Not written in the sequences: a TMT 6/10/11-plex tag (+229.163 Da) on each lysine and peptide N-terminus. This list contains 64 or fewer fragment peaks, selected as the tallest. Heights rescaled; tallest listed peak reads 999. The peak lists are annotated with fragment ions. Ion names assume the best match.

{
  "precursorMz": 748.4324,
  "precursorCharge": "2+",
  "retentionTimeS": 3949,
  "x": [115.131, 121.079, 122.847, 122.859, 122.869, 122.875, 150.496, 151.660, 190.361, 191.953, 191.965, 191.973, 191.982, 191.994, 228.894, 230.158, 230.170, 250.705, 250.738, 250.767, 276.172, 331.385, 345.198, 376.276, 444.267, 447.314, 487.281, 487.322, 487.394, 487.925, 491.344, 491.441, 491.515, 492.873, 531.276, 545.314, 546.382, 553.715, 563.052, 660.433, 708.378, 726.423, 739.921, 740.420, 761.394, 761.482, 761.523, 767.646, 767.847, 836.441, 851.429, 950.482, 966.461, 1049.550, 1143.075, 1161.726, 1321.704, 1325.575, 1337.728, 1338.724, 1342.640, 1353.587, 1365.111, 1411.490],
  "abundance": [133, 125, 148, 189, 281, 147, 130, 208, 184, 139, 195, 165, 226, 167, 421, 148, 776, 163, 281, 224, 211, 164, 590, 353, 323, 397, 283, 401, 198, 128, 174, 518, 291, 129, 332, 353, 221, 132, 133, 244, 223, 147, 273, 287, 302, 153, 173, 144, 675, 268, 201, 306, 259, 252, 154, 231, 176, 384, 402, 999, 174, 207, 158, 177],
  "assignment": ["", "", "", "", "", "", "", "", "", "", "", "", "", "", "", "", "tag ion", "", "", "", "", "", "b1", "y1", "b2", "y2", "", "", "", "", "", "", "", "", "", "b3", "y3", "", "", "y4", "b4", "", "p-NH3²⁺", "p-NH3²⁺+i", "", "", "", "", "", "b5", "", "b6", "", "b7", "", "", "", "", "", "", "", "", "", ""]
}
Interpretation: DVTYQNVAK
Confidence in the match: very strong, 99%
Also possible: nothing close
Modifications: only the fixed ones | Elemental formula: C61[13C]8H112N14[15N]2O20 | Theoretical neutral mass: 1494.8448 Da | Error: +3.6 ppm | Bond coverage: 8 of 8 | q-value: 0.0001 | Neutral mass: 1494.850 Da | Residues whose order the peaks leave open: none

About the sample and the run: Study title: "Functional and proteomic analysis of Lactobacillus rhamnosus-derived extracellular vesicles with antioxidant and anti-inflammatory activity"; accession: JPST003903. Source species: Lacticaseibacillus rhamnosus. Sample details: strain: BS-Pro-8 (KCTC 15876BP); material: bacterial vesicles (extracellular vesicles and cell-derived vesicles, pooled); method: TMT 6-plex, nano-LC C18, Orbitrap Exploris 480; tmt channels: extracellular vesicles and cell-derived vesicles. The protein sample was treated with trypsin for digestion. Fragmented by HCD.